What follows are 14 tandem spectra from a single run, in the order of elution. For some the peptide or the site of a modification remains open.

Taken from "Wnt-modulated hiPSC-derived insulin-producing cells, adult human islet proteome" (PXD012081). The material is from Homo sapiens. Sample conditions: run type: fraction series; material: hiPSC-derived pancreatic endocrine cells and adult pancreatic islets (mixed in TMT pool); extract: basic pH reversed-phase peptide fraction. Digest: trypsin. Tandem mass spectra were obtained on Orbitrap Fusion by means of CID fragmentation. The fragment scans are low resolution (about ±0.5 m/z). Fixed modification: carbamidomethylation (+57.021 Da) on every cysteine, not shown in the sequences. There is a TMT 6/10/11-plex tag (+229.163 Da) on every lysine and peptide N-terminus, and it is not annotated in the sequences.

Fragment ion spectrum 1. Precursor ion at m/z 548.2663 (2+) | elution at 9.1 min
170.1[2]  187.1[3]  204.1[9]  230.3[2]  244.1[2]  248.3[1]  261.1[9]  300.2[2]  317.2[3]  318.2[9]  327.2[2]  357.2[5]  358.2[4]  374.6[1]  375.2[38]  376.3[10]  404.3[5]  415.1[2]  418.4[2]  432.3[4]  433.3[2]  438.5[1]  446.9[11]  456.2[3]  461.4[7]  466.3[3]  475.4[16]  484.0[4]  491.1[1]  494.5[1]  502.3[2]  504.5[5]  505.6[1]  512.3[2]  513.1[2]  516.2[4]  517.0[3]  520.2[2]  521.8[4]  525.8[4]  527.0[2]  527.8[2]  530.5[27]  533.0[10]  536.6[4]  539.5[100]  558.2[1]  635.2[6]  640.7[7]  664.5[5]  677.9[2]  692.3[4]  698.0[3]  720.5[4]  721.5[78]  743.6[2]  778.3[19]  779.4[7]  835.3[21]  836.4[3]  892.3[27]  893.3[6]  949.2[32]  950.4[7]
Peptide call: SSGPYGGGGQ, 0.99
Modifications: only the fixed ones
Measured neutral mass: 1094.518 Da
Interpreted peaks:
- y2-NH3, 187.1
- y2, 204.1
- y3, 261.1
- y4-H2O, 300.2
- b1, 317.2
- y4, 318.2
- y5-H2O, 357.2
- y5, 375.2
- b2, 404.3
- b3, 461.4
- a4, 530.5
- precursor-H2O^2+, 539.5
- y7, 635.2
- y8, 692.3
- b5, 721.5
- b6, 778.3
- b7, 835.3
- b7 iso1, 836.4
- b8, 892.3
- b8 iso1, 893.3
- b9, 949.2
- b9 iso1, 950.4

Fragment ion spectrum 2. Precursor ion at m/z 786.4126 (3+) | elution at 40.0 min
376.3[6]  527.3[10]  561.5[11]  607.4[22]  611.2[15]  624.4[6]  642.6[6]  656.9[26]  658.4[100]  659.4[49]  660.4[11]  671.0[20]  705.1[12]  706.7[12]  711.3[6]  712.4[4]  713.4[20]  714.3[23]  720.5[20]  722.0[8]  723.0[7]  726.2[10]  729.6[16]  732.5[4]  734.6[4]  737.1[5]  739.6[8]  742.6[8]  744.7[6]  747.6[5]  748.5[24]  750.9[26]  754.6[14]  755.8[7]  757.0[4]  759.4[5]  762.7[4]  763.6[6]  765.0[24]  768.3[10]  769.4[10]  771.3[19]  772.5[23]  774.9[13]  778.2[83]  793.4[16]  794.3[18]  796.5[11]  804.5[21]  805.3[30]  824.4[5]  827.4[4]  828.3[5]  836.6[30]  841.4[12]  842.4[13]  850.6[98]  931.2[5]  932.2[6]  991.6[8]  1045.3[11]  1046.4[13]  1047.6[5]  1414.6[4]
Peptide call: AVSHSLNN[+0.9840]CVNCLPGQK, 0.50; alternatively AVSHSLN[+0.9840]NCVNCLPGQK, 0.45
Protein's organism: Homo sapiens
Measured neutral mass: 2356.216 Da
Interpreted peaks for the leading candidate:
- y1, 376.3
- b8^2+, 527.3
- y3, 561.5
- b9^2+, 607.4
- b4, 624.4
- b10^2+, 656.9
- y4, 658.4
- y4 iso1, 659.4
- b11-H2O^2+, 705.1
- b5, 711.3
- b11^2+, 714.3
- y5, 771.3
- b12^2+, 794.3
- a6, 796.5
- b6, 824.4
- b13-H2O^2+, 841.4
- b13^2+, 850.6
- b16^2+, 991.6

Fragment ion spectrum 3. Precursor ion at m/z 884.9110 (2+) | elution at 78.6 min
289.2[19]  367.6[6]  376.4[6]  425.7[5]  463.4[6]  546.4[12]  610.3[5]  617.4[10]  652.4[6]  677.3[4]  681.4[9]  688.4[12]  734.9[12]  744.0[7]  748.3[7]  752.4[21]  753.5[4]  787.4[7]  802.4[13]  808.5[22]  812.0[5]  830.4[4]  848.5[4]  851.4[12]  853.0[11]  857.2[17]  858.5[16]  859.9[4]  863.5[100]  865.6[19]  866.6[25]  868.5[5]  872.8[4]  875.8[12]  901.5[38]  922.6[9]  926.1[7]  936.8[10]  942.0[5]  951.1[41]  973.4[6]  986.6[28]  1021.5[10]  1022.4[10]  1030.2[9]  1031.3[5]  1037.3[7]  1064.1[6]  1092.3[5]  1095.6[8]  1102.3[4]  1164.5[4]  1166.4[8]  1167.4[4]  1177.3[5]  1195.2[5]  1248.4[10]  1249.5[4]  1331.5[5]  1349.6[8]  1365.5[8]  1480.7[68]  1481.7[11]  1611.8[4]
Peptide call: MGQMAMGGAMGIN[+0.9840]NR, 0.99
Modifications: deamidation on N13
Protein's organism: Homo sapiens
Measured neutral mass: 1767.807 Da
Interpreted peaks:
- y2, 289.2
- b3, 546.4
- b4, 677.3
- y6-NH3, 688.4
- b5, 748.3
- a6, 851.4
- precursor-H2O^2+, 875.8
- y10, 1021.5
- b12, 1365.5
- b13, 1480.7
- b13 iso1, 1481.7

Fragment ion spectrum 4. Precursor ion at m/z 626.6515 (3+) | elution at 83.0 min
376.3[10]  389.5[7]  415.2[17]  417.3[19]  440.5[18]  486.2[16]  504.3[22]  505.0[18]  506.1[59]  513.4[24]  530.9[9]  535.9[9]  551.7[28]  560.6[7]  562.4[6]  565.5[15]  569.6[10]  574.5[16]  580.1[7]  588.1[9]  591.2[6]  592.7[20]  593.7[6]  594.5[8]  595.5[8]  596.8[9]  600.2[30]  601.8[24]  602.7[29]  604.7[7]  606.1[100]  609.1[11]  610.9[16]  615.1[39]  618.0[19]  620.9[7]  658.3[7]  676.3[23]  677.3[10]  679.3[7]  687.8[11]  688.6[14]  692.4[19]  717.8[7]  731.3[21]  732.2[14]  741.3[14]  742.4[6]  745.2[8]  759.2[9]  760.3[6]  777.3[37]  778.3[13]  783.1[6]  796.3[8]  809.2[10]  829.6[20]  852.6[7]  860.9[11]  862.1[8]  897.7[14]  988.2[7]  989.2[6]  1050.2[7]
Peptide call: AVIPMSCITN[+0.9840]GSGANR, 0.75
Measured neutral mass: 1876.933 Da
Interpreted peaks:
- y8^2+, 389.5
- y4, 417.3
- y5, 504.3
- b3, 513.4
- y11^2+, 569.6
- b9^2+, 601.8
- precursor-H2O^3+, 620.9
- y7-H2O, 658.3
- y7, 676.3
- y7 iso1, 677.3
- b11^2+, 687.8
- b5, 741.3
- b5 iso1, 742.4
- y8, 777.3
- y8 iso1, 778.3
- b15^2+, 852.6

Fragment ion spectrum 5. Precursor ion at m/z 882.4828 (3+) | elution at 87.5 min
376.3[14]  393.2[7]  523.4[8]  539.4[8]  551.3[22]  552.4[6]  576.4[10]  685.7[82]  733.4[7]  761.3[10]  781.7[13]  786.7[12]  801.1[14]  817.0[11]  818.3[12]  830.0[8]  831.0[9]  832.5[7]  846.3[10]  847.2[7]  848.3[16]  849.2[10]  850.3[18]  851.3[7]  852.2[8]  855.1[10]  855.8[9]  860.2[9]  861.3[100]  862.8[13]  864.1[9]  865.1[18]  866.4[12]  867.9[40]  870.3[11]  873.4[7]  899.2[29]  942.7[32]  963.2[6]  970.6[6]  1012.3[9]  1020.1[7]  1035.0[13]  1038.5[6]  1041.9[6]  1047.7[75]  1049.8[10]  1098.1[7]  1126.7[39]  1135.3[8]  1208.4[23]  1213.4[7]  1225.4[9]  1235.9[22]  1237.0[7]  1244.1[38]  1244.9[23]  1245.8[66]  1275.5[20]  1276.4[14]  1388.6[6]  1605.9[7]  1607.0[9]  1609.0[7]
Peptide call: YGTPISPQSDKFCETVK at M+1, 0.99
Modifications: only the fixed ones
Protein's organism: Homo sapiens
Measured neutral mass: 2644.427 Da (M+1 peak)
Interpreted peaks:
- y1, 376.3
- b1, 393.2
- b3, 551.3
- b3 iso1, 552.4
- y3, 576.4
- y7^2+, 685.7
- a5, 733.4
- b5, 761.3
- y9^2+, 786.7
- b11^2+, 817.0
- b6, 848.3
- b6 iso1, 849.2
- y10^2+, 850.3
- y5, 865.1
- y11^2+, 899.2
- y12^2+, 942.7
- b13^2+, 970.6
- y6, 1012.3
- b14^2+, 1035.0
- y14-H2O^2+, 1038.5
- y14^2+, 1047.7
- y15^2+, 1098.1
- y16^2+, 1126.7
- b16^2+, 1135.3
- b10, 1275.5
- b10 iso1, 1276.4

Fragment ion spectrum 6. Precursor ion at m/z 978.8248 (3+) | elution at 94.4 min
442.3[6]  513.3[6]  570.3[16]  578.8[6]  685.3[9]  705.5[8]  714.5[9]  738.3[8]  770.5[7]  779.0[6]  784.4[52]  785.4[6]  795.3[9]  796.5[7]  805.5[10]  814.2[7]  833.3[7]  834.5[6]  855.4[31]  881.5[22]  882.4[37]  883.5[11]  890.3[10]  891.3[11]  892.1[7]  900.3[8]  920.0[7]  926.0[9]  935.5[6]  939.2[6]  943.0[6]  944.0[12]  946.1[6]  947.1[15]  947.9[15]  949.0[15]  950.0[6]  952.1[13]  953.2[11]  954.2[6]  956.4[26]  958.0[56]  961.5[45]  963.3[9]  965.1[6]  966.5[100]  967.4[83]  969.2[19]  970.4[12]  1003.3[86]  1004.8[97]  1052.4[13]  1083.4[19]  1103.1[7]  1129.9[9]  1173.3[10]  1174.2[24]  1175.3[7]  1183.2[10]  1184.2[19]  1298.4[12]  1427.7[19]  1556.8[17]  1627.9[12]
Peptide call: GFTGLQGLP[+15.9949]GPP[+15.9949]GPSGDQGASGPAGPSGPR, 0.30
Measured neutral mass: 2933.453 Da
Interpreted peaks:
- y5, 513.3
- y6, 570.3
- b5, 705.5
- y8, 738.3
- y9, 795.3
- y20^2+, 881.5
- y10, 882.4
- y10 iso1, 883.5
- b7 or b17-H2O^2+, 890.3
- y11-H2O, 935.5
- b18^2+, 963.3
- y22^2+, 966.5
- b8, 1003.3
- b24-H2O^2+, 1174.2
- b24^2+, 1183.2

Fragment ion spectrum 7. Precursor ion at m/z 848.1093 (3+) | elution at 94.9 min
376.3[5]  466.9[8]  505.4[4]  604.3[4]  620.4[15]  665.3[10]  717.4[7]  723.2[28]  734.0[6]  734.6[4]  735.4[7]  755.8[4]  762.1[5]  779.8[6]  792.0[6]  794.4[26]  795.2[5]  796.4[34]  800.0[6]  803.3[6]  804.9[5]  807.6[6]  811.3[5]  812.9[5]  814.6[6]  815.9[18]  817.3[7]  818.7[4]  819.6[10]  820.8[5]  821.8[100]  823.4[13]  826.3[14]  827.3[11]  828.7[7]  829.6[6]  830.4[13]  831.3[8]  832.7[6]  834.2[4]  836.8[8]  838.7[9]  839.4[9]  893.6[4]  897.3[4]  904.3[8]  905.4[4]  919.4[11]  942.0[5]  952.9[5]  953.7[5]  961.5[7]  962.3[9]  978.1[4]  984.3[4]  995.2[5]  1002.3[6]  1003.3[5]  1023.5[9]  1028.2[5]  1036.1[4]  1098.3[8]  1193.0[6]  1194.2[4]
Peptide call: KTEDSFYN[+0.9840]NSYNPFK, 0.85; alternatively KTEDSFYNN[+0.9840]SYNPFK, 0.05
Modifications: deamidation on N8
Protein's organism: Homo sapiens
Measured neutral mass: 2541.306 Da
Interpreted peaks for the leading candidate:
- y3, 620.4
- b7^2+, 665.3
- b8^2+, 723.2
- b9^2+, 779.8
- b3, 817.3
- b10^2+, 823.4
- y5, 897.3
- b12^2+, 962.3
- y6, 984.3
- y7, 1098.3

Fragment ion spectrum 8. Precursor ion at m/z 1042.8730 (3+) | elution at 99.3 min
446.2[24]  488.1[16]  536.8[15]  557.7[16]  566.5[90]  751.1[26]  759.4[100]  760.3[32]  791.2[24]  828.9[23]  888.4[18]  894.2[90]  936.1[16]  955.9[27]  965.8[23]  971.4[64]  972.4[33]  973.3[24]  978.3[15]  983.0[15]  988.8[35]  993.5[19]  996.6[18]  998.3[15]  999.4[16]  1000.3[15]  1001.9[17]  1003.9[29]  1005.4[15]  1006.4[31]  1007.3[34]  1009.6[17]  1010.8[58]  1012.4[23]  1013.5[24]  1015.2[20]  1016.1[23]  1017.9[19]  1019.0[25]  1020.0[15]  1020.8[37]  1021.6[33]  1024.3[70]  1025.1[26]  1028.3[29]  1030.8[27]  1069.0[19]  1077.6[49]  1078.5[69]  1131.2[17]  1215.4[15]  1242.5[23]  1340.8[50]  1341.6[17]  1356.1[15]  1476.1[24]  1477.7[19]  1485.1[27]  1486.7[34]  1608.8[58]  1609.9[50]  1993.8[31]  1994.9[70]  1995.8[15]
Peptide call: TDKGRDPSSDTYEEDSELLLQIR at M+1, 0.90
Modifications: only the fixed ones
Protein's organism: Homo sapiens
Measured neutral mass: 3125.597 Da (M+1 peak)
Interpreted peaks:
- b2, 446.2
- b6^2+, 566.5
- b10^2+, 759.4
- b17^3+, 791.2
- b18^3+, 828.9
- y21^3+, 894.2
- b13^2+, 955.9
- y8, 971.4
- y8 iso1, 972.4
- y17^2+, 998.3
- b14^2+, 1020.8
- b15-H2O^2+, 1069.0
- b15^2+, 1078.5
- y10, 1215.4
- b18^2+, 1242.5
- y21^2+, 1340.8
- b20^2+, 1356.1
- b22^2+, 1476.1
- y13, 1608.8
- y13 iso1, 1609.9
- y17, 1994.9
- y17 iso1, 1995.8

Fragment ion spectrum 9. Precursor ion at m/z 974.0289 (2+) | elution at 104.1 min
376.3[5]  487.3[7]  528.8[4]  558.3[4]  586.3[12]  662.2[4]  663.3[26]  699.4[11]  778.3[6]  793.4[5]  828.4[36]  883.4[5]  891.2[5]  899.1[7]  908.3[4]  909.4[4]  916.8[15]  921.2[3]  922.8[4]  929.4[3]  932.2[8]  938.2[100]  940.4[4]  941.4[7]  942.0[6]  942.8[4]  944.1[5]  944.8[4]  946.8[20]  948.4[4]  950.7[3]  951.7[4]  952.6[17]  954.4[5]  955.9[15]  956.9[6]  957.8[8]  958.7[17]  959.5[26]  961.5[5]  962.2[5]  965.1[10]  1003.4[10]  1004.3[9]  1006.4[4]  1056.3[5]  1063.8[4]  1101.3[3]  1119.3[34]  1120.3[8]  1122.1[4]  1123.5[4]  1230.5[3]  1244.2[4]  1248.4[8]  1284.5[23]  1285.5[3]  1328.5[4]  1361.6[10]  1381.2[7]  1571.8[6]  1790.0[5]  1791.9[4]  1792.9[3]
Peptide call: EQVLEPMLN[+0.9840]GTEK, 0.99
Modifications: deamidation on N9
Protein's organism: Homo sapiens
Measured neutral mass: 1946.043 Da
Interpreted peaks:
- y1, 376.3
- a3, 558.3
- b3, 586.3
- y4, 663.3
- b4, 699.4
- y5, 778.3
- b5, 828.4
- b6-NH3, 908.3
- precursor-H2O^2+, 965.1
- y8, 1119.3
- y8 iso1, 1120.3
- y9-H2O, 1230.5
- y9, 1248.4
- b9, 1284.5
- b9 iso1, 1285.5
- y10, 1361.6

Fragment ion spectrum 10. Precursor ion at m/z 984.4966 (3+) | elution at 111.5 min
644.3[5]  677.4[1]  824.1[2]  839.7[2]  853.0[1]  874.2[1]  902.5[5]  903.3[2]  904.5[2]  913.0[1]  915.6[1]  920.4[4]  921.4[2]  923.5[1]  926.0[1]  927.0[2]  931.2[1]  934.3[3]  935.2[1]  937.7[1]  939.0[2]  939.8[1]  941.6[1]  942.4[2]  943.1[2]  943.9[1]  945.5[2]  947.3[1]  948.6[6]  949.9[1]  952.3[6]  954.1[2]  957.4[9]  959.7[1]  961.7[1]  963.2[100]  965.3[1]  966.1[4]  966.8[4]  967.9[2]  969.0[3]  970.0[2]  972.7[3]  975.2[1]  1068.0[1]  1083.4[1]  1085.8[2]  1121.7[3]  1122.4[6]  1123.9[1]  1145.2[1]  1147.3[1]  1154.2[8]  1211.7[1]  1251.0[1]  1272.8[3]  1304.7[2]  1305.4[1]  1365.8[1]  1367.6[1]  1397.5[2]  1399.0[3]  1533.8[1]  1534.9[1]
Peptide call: IWDLNM[+15.9949]ENRPVETYQVHEYLR at M+1, 0.75
Measured neutral mass: 2950.468 Da (M+1 peak)
Interpreted peaks:
- b3, 644.3
- y14^2+, 902.5
- y18^2+, 1154.2

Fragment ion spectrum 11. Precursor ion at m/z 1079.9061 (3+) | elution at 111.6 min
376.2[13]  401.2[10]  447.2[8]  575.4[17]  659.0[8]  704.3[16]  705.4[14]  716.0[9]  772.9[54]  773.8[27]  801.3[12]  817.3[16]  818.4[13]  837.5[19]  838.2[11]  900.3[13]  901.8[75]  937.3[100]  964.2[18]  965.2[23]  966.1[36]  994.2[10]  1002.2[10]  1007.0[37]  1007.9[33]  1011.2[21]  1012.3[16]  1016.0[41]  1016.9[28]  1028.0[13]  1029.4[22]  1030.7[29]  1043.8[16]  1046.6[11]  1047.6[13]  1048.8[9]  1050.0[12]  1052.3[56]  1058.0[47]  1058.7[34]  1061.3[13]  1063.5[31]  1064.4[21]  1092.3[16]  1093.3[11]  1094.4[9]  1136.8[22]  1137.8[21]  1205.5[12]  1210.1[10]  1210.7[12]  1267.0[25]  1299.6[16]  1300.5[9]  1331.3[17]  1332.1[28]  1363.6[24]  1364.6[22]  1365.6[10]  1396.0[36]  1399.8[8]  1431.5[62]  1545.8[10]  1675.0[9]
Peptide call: VKDQEEELDEQAGTIQM[+15.9949]LEQAK at M+2, 0.80; alternatively VKDQEEELDEQ[+0.9840]AGTIQM[+15.9949]LEQAK at M+1, 0.10; alternatively VKDQ[+0.9840]EEELDEQAGTIQM[+15.9949]LEQAK at M+1, 0.05
Protein's organism: Homo sapiens
Measured neutral mass: 3236.696 Da (M+2 peak)
Interpreted peaks for the leading candidate:
- y1, 376.2
- y2, 447.2
- y3, 575.4
- b7^2+, 659.0
- y4, 704.3
- b9^2+, 772.9
- y5, 817.3
- b10^2+ or y13-H2O^2+, 837.5
- b11^2+, 901.8
- b12^2+, 937.3
- b14-H2O^2+, 1007.0
- b14^2+, 1016.0
- b5, 1058.7
- b15-H2O^2+, 1063.5
- b16^2+, 1136.8
- y8, 1205.5
- b17^2+, 1210.1
- b19^2+, 1331.3
- y10, 1363.6
- y10 iso1, 1364.6
- y12-NH3, 1545.8

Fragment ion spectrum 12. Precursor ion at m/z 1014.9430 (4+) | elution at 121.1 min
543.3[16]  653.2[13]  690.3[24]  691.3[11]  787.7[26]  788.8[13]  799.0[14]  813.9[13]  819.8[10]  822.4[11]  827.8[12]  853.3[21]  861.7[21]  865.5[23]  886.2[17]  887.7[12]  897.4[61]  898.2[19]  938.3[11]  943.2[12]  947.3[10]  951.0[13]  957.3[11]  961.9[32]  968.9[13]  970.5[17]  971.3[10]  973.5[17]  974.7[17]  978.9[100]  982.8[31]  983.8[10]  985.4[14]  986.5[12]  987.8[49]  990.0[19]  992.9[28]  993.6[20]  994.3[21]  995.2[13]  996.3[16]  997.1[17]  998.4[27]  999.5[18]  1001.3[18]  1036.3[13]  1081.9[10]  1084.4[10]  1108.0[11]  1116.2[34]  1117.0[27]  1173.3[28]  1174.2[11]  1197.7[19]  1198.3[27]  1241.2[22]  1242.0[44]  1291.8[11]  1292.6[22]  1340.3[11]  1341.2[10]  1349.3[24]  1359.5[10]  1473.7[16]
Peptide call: EAIFYCCWNTSYCDYPCQQAHWPEHM[+15.9949]K at M+1, 0.90
Modifications: oxidation on M26
Protein's organism: Homo sapiens
Measured neutral mass: 4055.743 Da (M+1 peak)
Interpreted peaks:
- b3, 543.3
- b4, 690.3
- b4 iso1, 691.3
- b5, 853.3
- y5, 886.2
- y12^2+, 897.4
- y20^3+, 961.9
- y13^2+, 978.9
- b13^2+, 992.9
- y14^2+, 1036.3
- y15^2+, 1116.2
- b7, 1173.3
- b7 iso1, 1174.2
- y16^2+, 1198.3
- y17^2+, 1242.0
- y19^2+, 1349.3
- b8, 1359.5
- b9, 1473.7

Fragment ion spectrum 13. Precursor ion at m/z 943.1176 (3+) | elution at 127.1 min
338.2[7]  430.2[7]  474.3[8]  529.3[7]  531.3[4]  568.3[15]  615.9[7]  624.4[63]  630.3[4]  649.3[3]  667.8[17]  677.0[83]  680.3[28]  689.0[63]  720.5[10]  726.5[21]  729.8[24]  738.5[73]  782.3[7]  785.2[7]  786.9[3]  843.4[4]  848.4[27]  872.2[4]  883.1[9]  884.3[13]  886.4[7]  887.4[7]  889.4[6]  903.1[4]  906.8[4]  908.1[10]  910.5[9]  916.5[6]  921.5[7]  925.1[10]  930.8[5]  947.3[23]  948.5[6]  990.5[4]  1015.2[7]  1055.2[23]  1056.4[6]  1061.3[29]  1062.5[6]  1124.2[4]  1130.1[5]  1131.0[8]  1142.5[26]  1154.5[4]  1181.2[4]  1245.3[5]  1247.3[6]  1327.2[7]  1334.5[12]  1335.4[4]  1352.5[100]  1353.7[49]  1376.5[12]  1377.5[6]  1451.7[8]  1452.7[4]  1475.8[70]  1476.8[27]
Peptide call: SATCAQVNWEVPLSN[+0.9840]GTDVTEYR, 0.90
Modifications: deamidation on N15
Protein's organism: Homo sapiens
Measured neutral mass: 2826.331 Da
Interpreted peaks:
- y2, 338.2
- y4, 568.3
- b9^2+, 624.4
- y12^2+, 677.0
- b10^2+, 689.0
- b5, 720.5
- y13^2+, 726.5
- b11-H2O^2+ or b11-NH3^2+, 729.8
- b11^2+, 738.5
- y6, 782.3
- b12^2+, 786.9
- b13^2+, 843.4
- b6, 848.4
- y15^2+, 884.3
- b7, 947.3
- b7 iso1, 948.5
- y17^2+, 990.5
- b8, 1061.3
- b19^2+, 1131.0
- y10, 1142.5
- b20^2+, 1181.2
- b22^2+, 1327.2
- y12, 1352.5
- y12 iso1, 1353.7
- b10, 1376.5
- b10 iso1, 1377.5
- y13, 1451.7
- y13 iso1, 1452.7
- b11, 1475.8
- b11 iso1, 1476.8

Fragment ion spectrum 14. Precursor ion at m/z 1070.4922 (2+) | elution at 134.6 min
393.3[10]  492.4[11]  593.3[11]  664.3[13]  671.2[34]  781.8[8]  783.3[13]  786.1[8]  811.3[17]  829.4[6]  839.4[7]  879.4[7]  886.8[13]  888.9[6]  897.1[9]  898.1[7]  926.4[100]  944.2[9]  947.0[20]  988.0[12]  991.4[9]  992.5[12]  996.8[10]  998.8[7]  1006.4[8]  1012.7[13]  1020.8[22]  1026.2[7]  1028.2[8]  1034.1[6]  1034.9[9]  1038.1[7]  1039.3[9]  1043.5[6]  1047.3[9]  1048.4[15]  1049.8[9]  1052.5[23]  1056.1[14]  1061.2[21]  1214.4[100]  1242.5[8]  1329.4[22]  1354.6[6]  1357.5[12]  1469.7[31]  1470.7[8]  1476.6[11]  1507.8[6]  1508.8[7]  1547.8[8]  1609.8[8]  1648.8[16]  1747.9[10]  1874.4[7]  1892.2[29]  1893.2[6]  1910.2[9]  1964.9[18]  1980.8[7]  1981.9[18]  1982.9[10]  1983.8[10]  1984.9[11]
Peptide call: YVTAFN[+0.9840]GELEDYMSDR, 0.99
Modifications: deamidation on N6
Protein's organism: Homo sapiens
Measured neutral mass: 2138.970 Da
Interpreted peaks:
- b1, 393.3
- b3, 593.3
- b4, 664.3
- y5, 671.2
- y6, 786.1
- b5, 811.3
- b6, 926.4
- y8, 1028.2
- precursor-H2O^2+, 1061.2
- y10, 1214.4
- y11, 1329.4
- b10, 1354.6
- b11, 1469.7
- b11 iso1, 1470.7
- y12, 1476.6
- y13, 1547.8
- y14, 1648.8
- y15, 1747.9